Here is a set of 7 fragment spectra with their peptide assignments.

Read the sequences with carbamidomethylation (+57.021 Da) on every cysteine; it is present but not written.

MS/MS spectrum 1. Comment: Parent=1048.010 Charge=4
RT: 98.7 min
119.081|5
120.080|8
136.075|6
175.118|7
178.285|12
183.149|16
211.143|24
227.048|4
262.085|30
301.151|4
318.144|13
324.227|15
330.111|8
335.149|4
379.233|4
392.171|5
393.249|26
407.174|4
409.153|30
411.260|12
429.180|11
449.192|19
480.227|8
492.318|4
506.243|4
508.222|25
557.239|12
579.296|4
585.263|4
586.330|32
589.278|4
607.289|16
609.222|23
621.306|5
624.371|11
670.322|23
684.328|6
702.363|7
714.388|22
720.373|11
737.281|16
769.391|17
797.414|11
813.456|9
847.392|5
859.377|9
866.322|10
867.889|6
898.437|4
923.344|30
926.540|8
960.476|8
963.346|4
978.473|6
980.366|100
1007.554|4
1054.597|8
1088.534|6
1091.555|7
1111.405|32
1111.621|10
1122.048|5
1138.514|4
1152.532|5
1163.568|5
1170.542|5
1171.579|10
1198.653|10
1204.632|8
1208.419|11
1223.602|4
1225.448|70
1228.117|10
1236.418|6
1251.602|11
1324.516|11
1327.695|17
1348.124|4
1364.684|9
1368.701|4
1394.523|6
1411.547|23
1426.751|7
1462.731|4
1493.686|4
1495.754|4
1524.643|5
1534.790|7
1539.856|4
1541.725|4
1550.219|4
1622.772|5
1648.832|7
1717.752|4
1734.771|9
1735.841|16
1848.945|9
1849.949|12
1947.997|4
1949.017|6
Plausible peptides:
#1 TCFVVLSNGILYQYPDRTDVIPLLSVNMGGEQCGGCR, fairly confident, 90%
Bonds covered: 26 of 36 | Protein match: Pleckstrin homology domain-containing family M member 2 (PLEKHM2, Q8IWE5) | Species: Homo sapiens | Neutral mass: 4188.011 Da | Order not shown by the fragments: T1-C2, S7-G9, Y12-Q13, Y14-D19, P22-L23
Peak labels: y1+ (175.118); y2+ (335.149); y3+ (392.171); y4+ (449.192); y5+ (609.222); y6+ (737.281); y7+ (866.322); y8+ (923.344); y9+ (980.366); y10+ (1111.405); y11+ (1225.448); y12+ (1324.516); y13+ (1411.547); y14+ (1524.643); y16+ (1734.771); y16++ (867.889); b2+ (262.085); b3+ (409.153); b4+ (508.222); b5+ (607.289); b6+ (720.373); b9+ (978.473); b10+ (1091.555); b11+ (1204.632); b13+ (1495.754); b19++ (1122.048); b20++ (1171.579); b21++ (1228.117); y9-NH3+ (963.346); y11-NH3+ (1208.419); y13-NH3+ (1394.523); y16-NH3+ (1717.752); y16-NH3++ (859.377); b5-H2O+ (589.278); b6-H2O+ (702.363); a4+ (480.227); a5+ (579.296); int(IP-CO) (183.149); int(IP) (211.143); int(SVN) (301.151); int(IPL) (324.227); int(CFV) (407.174); int(PLLS) (411.260); int(CFVV) (506.243); int(PDRTD) (585.263); int(PLLSVN) (624.371); int(PDRTDV) (684.328); immonium F (120.080); immonium Y (136.075)

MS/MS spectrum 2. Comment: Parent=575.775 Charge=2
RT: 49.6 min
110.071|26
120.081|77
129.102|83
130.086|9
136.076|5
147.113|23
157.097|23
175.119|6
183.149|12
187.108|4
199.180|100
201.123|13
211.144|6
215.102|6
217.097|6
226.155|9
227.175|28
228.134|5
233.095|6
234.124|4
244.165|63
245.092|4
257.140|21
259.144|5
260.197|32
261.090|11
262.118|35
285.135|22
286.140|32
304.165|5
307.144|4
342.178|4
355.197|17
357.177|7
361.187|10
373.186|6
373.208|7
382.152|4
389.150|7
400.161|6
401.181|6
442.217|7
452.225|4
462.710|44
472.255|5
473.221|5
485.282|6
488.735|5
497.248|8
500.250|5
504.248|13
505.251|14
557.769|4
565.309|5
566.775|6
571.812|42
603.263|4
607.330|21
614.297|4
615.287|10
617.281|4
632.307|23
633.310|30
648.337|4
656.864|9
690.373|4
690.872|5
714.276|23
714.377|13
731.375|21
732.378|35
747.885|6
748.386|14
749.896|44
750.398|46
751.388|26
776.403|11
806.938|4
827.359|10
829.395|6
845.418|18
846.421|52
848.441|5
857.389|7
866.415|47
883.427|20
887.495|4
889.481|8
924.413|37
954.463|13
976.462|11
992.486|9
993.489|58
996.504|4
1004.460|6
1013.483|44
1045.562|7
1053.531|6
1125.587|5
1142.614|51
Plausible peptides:
#1 HFDWLYNR, confident, 99%
Bonds covered: 6 of 7 | Protein match: Sorting nexin-33 (SNX33, Q8WV41) | Species: Homo sapiens | Neutral mass: 1149.535 Da | Order not shown by the fragments: Y6-N7
Peak labels: y1+ (175.119); y3+ (452.225); y4+ (565.309); y5+ (751.388); y6+ (866.415); y7+ (1013.483); b2+ (285.135); b3+ (400.161); b3-H2O+ (382.152); a2+ (257.140); immonium H (110.071); immonium F (120.081); immonium Y (136.076)

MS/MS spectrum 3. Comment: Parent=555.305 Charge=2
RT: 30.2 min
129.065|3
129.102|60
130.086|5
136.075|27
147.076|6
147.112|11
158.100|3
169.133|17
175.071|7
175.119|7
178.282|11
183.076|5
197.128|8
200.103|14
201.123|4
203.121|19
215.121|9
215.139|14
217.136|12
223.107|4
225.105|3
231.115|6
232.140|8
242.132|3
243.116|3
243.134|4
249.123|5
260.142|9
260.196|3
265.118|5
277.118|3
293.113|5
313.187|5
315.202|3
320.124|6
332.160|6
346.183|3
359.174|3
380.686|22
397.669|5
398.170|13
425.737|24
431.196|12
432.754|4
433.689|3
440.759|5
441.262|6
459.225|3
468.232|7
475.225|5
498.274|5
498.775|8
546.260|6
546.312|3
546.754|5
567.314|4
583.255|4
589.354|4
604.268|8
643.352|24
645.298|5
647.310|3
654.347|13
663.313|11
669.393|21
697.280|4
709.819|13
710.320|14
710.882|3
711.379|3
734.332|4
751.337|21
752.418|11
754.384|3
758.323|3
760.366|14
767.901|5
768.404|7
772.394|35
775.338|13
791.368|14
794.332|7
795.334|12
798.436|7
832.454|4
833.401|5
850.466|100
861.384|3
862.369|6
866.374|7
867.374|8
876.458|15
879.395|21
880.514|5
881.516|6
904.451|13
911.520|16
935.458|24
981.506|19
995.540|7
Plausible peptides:
#1 KMPVSYLGSK, confident, 99%
Bonds covered: 6 of 9 | Protein match: Coiled-coil domain-containing protein 8 (CCDC8, Q9H0W5) | Species: Homo sapiens | Neutral mass: 1108.595 Da | Order not shown by the fragments: P3-V4, Y6-G8
Peak labels: y1+ (147.112); y5+ (567.314); y6+ (654.347); y8+ (850.466); y8++ (425.737); y9+ (981.506); b2+ (260.142); b8+ (876.458); y1-H2O+ (129.102); y1-NH3+ (130.086); y8-H2O+ (832.454); b2-H2O+ (242.132); b2-NH3+ (243.116); immonium Y (136.075)

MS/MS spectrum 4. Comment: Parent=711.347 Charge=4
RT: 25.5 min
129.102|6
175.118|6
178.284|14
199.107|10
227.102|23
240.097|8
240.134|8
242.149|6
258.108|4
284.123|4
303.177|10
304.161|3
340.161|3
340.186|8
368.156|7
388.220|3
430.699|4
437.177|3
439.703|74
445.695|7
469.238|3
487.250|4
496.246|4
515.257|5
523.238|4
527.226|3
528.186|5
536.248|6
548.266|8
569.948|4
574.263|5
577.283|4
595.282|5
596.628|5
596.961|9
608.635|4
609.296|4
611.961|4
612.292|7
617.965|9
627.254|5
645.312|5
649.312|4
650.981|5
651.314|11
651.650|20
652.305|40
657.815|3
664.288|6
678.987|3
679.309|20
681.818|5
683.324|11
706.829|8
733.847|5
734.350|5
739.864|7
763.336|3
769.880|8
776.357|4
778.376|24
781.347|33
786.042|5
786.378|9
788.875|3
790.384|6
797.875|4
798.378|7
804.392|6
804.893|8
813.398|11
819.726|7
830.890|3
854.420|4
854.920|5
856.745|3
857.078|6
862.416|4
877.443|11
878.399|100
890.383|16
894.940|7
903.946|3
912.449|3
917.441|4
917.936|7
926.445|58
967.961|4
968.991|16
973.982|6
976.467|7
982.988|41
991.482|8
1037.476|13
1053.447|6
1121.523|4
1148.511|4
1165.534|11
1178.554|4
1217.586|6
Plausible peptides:
#1 GSLQTPQNRPHGHQSPELPEGYEQR, confident, 99%
Bonds covered: 13 of 24 | Protein match: E3 ubiquitin-protein ligase SMURF1 (SMURF1, Q9HCE7) | Species: Homo sapiens | Neutral mass: 2841.359 Da | Order not shown by the fragments: G1-L3, P6-Q14, P16-E17
Peak labels: y1+ (175.118); y2+ (303.177); y4+ (595.282); y5+ (652.305); y6+ (781.347); y7+ (878.399); y7++ (439.703); y8+ (991.482); y8++ (496.246); y10+ (1217.586); y10++ (609.296); y20++ (1178.554); y20+++ (786.042); y21+++ (819.726); y22+++ (862.416); b5+ (487.250); b14++ (769.880); b15++ (813.398); b17++ (926.445); b17+++ (617.965); b18++ (982.988); b22+++ (804.392); y6-H2O+ (763.336); y7-H2O++ (430.699); y13-H2O++ (776.357); y19-NH3++ (1121.523); b3-H2O+ (240.134); b5-H2O+ (469.238); b17-H2O++ (917.441); b17-NH3++ (917.936); b18-H2O++ (973.982); int(TP) (199.107); int(PE) (227.102); int(EQ-H2O) (240.097); int(LQ) (242.149); int(EQ) (258.108); int(PEG) (284.123); int(PQN) (340.161); int(PEL) (340.186); y20+++ isotope (786.378)

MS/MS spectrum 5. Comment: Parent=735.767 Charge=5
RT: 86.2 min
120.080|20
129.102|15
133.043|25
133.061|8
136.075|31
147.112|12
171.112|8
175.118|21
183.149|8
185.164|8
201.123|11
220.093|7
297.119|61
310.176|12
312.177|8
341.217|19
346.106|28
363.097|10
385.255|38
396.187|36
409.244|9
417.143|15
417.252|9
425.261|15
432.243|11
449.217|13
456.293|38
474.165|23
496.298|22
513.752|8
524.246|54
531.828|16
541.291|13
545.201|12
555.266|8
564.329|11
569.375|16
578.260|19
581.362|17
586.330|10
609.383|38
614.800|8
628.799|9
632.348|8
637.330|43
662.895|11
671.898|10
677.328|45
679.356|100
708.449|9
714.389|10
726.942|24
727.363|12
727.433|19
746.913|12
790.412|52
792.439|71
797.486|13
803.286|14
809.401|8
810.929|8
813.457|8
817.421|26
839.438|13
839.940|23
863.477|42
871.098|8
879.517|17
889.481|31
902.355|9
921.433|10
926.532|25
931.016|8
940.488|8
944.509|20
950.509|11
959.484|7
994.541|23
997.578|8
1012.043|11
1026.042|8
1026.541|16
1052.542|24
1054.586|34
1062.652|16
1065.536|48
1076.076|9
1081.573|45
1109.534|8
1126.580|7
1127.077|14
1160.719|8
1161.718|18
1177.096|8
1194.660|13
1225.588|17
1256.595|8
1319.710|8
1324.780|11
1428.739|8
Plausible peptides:
#1 RFFLDIASDCPTSDAVNHSLSFISDGNVLALHR, confident, 99%
Bonds covered: 20 of 32 | Protein match: Neurofibromin (NF1, P21359) | Species: Homo sapiens | Neutral mass: 3673.799 Da | Order not shown by the fragments: R1-L4, S13-V16, N17-F22, G26-N27
Peak labels: y1+ (175.118); y2+ (312.177); y3+ (425.261); y4+ (496.298); y5+ (609.383); y6+ (708.449); y8+ (879.517); y9+ (994.541); y10+ (1081.573); y10++ (541.291); y11+ (1194.660); y17++ (940.488); y21++ (1126.580); y22++ (1177.096); y23+++ (817.421); b4+ (564.329); b5+ (679.356); b6+ (792.439); b7+ (863.477); b7++ (432.243); b8+ (950.509); b9+ (1065.536); int(SDC) (363.097); int(DCPT) (474.165); immonium F (120.080); immonium C(cam) (133.043); y21++ isotope (1127.077)

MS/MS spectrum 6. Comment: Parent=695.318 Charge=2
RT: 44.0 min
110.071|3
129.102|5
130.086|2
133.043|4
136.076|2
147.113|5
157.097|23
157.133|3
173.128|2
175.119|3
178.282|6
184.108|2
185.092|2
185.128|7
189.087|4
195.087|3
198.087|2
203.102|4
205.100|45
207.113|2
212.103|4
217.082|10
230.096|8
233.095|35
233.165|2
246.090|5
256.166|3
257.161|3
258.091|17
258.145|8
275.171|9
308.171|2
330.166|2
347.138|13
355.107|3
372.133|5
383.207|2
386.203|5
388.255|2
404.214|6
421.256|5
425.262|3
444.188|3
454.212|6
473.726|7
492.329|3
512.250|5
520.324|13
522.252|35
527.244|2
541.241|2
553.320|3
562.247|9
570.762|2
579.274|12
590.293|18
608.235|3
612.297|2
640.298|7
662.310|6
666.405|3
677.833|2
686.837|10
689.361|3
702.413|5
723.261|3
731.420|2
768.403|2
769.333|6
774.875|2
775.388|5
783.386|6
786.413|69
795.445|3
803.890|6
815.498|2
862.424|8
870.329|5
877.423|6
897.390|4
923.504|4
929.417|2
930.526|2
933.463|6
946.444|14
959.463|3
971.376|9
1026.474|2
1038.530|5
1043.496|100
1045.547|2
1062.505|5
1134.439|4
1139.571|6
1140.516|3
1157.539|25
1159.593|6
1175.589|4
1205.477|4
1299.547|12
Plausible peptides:
#1 TMNPCPVWEQK, confident, 99%
Bonds covered: 9 of 10 | Protein match: Sialidase-3 (NEU3, Q9UQ49) | Species: Homo sapiens | Neutral mass: 1388.621 Da | Order not shown by the fragments: T1-M2
Peak labels: y1+ (147.113); y2+ (275.171); y3+ (404.214); y4+ (590.293); y5+ (689.361); y6+ (786.413); y7+ (946.444); y7++ (473.726); y8+ (1043.496); y8++ (522.252); y9+ (1157.539); y9++ (579.274); b2+ (233.095); b3+ (347.138); b4+ (444.188); y1-H2O+ (129.102); y1-NH3+ (130.086); y2-H2O+ (257.161); y2-NH3+ (258.145); y3-H2O+ (386.203); y6-H2O+ (768.403); y7-NH3+ (929.417); y8-NH3+ (1026.474); y9-NH3+ (1140.516); y9-NH3++ (570.762); a2+ (205.100); int(NP-CO) (184.108); int(NP) (212.103); int(PC-CO) (230.096); int(MN) (246.090); int(PC) (258.091); int(NPC) (372.133); int(PVW) (383.207); int(PCPV) (454.212); int(PVWE) (512.250); int(PCPVWE) (769.333); immonium C(cam) (133.043)

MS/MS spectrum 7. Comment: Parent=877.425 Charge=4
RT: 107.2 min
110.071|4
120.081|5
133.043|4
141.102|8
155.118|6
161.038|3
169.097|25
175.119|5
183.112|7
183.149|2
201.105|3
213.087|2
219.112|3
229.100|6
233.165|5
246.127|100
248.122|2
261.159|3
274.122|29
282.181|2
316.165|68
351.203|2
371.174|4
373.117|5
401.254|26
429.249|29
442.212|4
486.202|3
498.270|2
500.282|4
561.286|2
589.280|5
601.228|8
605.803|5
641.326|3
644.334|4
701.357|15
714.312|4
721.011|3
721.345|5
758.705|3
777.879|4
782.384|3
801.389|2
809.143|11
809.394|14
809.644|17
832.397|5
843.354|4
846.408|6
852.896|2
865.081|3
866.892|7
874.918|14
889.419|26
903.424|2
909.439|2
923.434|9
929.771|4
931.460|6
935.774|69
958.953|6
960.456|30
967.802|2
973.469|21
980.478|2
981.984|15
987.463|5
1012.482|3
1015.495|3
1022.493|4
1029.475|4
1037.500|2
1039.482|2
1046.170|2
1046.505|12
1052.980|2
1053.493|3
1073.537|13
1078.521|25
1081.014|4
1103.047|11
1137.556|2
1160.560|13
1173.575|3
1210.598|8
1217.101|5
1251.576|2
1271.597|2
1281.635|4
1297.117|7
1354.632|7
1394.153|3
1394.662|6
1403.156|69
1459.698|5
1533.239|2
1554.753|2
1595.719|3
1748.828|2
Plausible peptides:
#1 CLPAFLPDCLDLETLGHCLAHLAGMGGSPVER, confident, 99%
Bonds covered: 26 of 31 | Protein match: E3 ubiquitin-protein ligase RNF213 (RNF213, Q63HN8) | Species: Homo sapiens | Neutral mass: 3505.671 Da | Order not shown by the fragments: C1-L2, C18-L19, G27-S28, P29-E31
Peak labels: y1+ (175.119); y4+ (500.282); y6+ (644.334); y7+ (701.357); y8+ (832.397); y9+ (889.419); y10+ (960.456); y11+ (1073.537); y12+ (1210.598); y12++ (605.803); y13+ (1281.635); y13++ (641.326); y15+ (1554.753); y15++ (777.879); y16++ (846.408); y17+ (1748.828); y17++ (874.918); y18++ (931.460); y19++ (981.984); y20++ (1046.505); y21++ (1103.047); y22++ (1160.560); y23++ (1217.101); y24++ (1297.117); y24+++ (865.081); y25++ (1354.632); y25+++ (903.424); y26++ (1403.156); y26+++ (935.774); y27++ (1459.698); y27+++ (973.469); y28++ (1533.239); y28+++ (1022.493); y29+++ (1046.170); y30+++ (1078.521); y30++++ (809.143); b2+ (274.122); b3+ (371.174); b4+ (442.212); b5+ (589.280); y20-H2O++ (1037.500); y26-H2O++ (1394.153); b25-H2O++ (1394.662); a1+ (133.043); a2+ (246.127); a5+ (561.286); int(PA-CO) (141.102); int(PA) (169.097); int(PD) (213.087); int(AF) (219.112); int(FL-CO) (233.165); int(FL) (261.159); int(LPA) (282.181); int(PAF) (316.165); int(PDC) (373.117); int(LPAF) (429.249); int(LPDC) (486.202); int(PDCLD) (601.228); int(PDCLDL) (714.312); immonium H (110.071); immonium F (120.081); y30++++ isotope (809.394); y30++++ 2nd isotope (809.644)

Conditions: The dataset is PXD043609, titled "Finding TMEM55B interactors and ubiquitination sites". The sample was taken from Homo sapiens. Sample conditions: strain: U2OS; material: cells; genotype: overexpression of TMEM55B-GFP; extract: GFP immunoprecipitation, gel bands. Enzymatic digestion was performed using trypsin. Fragmentation was carried out by HCD, with Orbitrap Fusion Lumos as the instrument.